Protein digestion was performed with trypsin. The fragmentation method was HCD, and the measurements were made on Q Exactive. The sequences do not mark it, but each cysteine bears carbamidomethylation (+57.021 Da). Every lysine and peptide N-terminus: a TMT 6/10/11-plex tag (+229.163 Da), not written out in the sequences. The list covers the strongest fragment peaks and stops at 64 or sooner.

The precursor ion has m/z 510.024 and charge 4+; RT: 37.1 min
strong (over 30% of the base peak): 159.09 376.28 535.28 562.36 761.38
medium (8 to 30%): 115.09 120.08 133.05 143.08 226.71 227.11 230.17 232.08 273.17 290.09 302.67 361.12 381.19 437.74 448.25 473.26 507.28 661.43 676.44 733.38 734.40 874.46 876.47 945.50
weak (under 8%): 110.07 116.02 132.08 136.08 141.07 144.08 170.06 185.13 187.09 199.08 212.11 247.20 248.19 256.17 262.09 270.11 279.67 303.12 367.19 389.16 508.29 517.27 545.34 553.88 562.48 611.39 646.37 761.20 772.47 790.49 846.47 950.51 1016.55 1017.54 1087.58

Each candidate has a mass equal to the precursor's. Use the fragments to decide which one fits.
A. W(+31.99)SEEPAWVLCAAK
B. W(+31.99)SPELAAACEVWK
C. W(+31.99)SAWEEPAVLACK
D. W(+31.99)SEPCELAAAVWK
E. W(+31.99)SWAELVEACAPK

B - W(+31.99)SPELAAACEVWK. A count of matched b and y ions gives 3 for A, 12 for B, 3 for C, 6 for D and 3 for E.

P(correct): 90%
Peaks accounted for:
y2: 562.36
b4: 761.38
y1: 376.28
b2: 535.28
imm W: 159.09
cleaved tag: 230.17
y2-NH3++: 273.17
b5: 874.46
imm C(cam): 133.05
int CE: 290.09
b6: 945.50
y3: 661.43
a4: 733.38
b1: 448.25
int PE: 227.11
a2: 507.28
int ACE: 361.12
int AA-CO: 115.09
int AA: 143.08
int AC: 232.08
b7: 1016.55
y4: 790.49
int LA: 185.13
b8: 1087.58
b2-H2O: 517.27
b7 M+1: 1017.54
a2 M+1: 508.29
int CEV: 389.16
y5: 950.51
y4-H2O: 772.47
int CE-CO: 262.09
int LAA: 256.17
a5: 846.47
y2-NH3: 545.34
int AAC: 303.12